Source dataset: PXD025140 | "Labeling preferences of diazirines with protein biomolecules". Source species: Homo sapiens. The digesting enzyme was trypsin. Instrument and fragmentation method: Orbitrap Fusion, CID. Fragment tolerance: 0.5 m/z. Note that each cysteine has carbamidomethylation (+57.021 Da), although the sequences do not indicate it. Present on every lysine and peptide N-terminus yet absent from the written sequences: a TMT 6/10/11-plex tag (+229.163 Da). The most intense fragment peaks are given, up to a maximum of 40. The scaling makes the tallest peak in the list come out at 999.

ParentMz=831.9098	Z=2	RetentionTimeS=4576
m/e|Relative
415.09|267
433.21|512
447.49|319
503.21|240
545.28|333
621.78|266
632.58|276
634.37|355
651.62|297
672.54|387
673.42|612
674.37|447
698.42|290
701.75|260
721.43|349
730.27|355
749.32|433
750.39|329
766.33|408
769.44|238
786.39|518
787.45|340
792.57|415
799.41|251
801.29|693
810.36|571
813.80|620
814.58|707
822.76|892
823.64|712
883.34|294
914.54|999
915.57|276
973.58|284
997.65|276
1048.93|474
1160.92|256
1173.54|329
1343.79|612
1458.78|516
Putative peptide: EGSGIGAIDSNLDW
Confidence: 0.99
Modified residues: only the fixed ones | Chemical formula: C69[13C]4H112N17[15N]O26 | Calculated monoisotopic mass: 1661.8100 Da | Precursor mass error: -3.0 ppm | Matched intensity: 34% | Bond coverage: 8 of 13 | Termini: one end was not made by the enzyme
Matched peaks:
m/z 914.54: b8
m/z 822.76: precursor-H2O++
m/z 673.42: b5
m/z 1343.79: b12
m/z 1458.78: b13
m/z 433.21: y3
m/z 749.32: y6
m/z 730.27: b6
m/z 634.37: y5
m/z 915.57: b8 iso1
m/z 503.21: b3